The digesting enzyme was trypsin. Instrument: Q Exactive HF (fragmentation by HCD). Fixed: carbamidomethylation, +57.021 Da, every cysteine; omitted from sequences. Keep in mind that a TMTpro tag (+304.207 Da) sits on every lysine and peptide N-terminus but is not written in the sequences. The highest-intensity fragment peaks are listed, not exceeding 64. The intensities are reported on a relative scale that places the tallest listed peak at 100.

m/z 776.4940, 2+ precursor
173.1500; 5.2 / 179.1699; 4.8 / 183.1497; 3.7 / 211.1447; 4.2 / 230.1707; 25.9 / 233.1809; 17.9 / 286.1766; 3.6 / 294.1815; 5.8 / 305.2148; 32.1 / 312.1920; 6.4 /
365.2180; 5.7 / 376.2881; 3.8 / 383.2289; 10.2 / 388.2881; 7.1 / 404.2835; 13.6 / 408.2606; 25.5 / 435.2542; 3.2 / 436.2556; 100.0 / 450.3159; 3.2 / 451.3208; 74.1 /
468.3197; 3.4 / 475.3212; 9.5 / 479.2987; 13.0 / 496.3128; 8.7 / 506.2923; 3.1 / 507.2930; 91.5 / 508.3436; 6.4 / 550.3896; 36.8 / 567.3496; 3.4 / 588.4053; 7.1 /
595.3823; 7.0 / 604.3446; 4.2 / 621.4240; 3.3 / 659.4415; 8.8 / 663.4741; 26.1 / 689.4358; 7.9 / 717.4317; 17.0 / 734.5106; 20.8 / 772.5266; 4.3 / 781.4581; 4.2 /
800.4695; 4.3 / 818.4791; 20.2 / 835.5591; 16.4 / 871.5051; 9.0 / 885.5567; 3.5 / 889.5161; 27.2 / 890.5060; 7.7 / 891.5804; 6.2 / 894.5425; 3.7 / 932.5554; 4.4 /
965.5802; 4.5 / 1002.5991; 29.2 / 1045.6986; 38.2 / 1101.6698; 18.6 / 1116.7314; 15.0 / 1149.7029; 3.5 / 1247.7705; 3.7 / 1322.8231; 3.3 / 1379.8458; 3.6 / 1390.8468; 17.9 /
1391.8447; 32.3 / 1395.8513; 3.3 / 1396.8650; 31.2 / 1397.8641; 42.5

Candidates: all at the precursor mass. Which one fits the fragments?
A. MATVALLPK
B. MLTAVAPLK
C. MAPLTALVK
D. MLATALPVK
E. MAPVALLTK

C = MAPLTALVK.

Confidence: near certain
Annotated peaks: int. PL-CO = 183.1497, int. PL = 211.1447, int. LTA = 286.1766, int. PLT-H2O = 294.1815, whole tag = 305.2148, int. PLT = 312.1920, int. APLT = 383.2289, a1 = 408.2606, b1 = 436.2556, y1 = 451.3208, a2 = 479.2987, int. PLTAL = 496.3128, b2 = 507.2930, y2 = 550.3896, int. PLTALV = 595.3823, b3 = 604.3446, y3 = 663.4741, a4 = 689.4358, b4 = 717.4317, y4 = 734.5106, b5-H2O = 800.4695, b5 = 818.4791, y5 = 835.5591, b6-H2O = 871.5051, b6 = 889.5161, b7 = 1002.5991, y7 = 1045.6986, b8 = 1101.6698, y8 = 1116.7314